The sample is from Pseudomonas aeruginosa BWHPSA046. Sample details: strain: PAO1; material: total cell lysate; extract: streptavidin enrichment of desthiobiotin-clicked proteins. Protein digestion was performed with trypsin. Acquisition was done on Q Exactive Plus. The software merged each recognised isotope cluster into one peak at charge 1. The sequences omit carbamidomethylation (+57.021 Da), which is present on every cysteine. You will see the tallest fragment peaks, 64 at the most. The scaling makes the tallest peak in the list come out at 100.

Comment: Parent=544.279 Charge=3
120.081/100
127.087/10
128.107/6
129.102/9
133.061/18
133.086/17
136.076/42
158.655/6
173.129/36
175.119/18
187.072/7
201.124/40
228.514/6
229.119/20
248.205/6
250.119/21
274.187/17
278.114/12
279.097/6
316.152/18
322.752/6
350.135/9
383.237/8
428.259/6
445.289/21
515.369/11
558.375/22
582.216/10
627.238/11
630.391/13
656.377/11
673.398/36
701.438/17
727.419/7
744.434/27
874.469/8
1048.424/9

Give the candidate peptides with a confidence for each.
* NYADYLFADLK(carb)VR: 90%

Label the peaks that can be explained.
120.081 imm. F, 136.076 imm. Y, 201.124 int. DL-CO, 673.398 y5, 744.434 y6, 558.375 y4, 250.119 a2, 445.289 y3, 229.119 int. DL, 175.119 y1, 274.187 y2, 278.114 b2, 656.377 y5-NH3, 627.238 b5, 350.135 int. YAD, 874.469 y7-NH3, 727.419 y6-NH3, 187.072 int. AD, 279.097 int. DY, 428.259 y3-NH3

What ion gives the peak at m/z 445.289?
m/z 445.289 represents y3, namely the last 3 residues (KVR), charge 1+.

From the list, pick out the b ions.
b2 and b5.

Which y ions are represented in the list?
y1, y2, y3, y4, y5 and y6.

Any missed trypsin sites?
Count: 0.